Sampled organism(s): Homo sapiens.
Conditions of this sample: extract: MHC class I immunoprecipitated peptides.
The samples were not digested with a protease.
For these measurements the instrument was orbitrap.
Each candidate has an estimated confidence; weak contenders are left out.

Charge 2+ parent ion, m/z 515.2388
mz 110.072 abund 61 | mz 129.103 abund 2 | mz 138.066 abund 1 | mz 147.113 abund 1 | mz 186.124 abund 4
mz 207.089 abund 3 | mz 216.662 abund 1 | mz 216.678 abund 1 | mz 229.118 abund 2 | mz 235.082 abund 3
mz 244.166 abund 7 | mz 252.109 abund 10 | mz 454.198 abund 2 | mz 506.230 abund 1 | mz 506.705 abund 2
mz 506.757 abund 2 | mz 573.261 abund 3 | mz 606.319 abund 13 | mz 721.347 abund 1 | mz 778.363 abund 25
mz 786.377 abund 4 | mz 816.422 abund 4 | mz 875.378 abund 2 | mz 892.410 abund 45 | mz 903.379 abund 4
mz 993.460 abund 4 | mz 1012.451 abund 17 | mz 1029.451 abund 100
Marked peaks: imm H = 110.07, y9 = 892.41, y8 = 778.36, y6 = 606.32, b2 = 252.11, b2-NH3 = 235.08, y9-NH3 = 875.38, precursor-H2O++ = 506.23, y7 = 721.35
Proposed peptides:
1. HNGDVTGSSR: 90%
Modifications: none | Calculated monoisotopic mass: 1028.4635 Da | Intensity explained: 50% | Backbone bonds with an ion: 4 of 9 | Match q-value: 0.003 | Taxon: Homo sapiens | Stretches of unproven order: V5-R10